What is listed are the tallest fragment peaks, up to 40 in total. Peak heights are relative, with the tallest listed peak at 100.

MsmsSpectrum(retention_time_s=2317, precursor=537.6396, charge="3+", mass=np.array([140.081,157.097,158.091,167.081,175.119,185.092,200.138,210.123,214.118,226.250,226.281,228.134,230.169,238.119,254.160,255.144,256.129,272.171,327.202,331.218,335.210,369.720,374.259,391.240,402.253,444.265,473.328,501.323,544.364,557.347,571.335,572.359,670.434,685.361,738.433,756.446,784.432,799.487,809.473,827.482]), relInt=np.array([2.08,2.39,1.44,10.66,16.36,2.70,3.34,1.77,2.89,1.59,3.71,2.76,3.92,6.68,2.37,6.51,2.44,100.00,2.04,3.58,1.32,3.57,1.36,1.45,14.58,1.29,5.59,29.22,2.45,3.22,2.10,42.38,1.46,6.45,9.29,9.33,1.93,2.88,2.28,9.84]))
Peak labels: y2+ at 272.171, b4+ at 572.359, b3+ at 501.323, y1+ at 175.119, b2+ at 402.253, internal PS-H2O at 167.081, b7+ at 827.482, b6+ at 756.446, b6-H2O+ at 738.433, internal APS-H2O at 238.119, y2-NH3+ at 255.144, y6+ at 685.361, a3+ at 473.328, tag ion at 230.169, b1+ at 331.218, internal NL-CO at 200.138, internal VN at 214.118, a7+ at 799.487, internal NL at 228.134, internal PS at 185.092, a4+ at 544.364, internal APS at 256.129, internal PS-CO at 157.097, y2-H2O+ at 254.160, b7-H2O+ at 809.473, internal VNL at 327.202, y7+ at 784.432, y1-NH3+ at 158.091, a2+ at 374.259
Sequence: (tmt)-TAVAPSAVNLADPR - very strong, 99%
Mods: a TMT 6/10/11-plex tag on the N-terminus
Elemental formula: C67[13C]4H120N19[15N]O22
Bonds covered: 9 of 13
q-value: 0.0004
Precursor neutral mass: 1609.897 Da
Residues whose order the peaks leave open: P5-S6, N9-D12

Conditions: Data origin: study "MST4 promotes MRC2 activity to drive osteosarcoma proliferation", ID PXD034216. Biological source: Homo sapiens. The sample: strain: SaOS-2; material: osteosarcoma cells; tmt mix: MST4 overexpression and empty vector control, three replicates each. The protease used was trypsin. MS/MS on Orbitrap Fusion, fragmentation by HCD.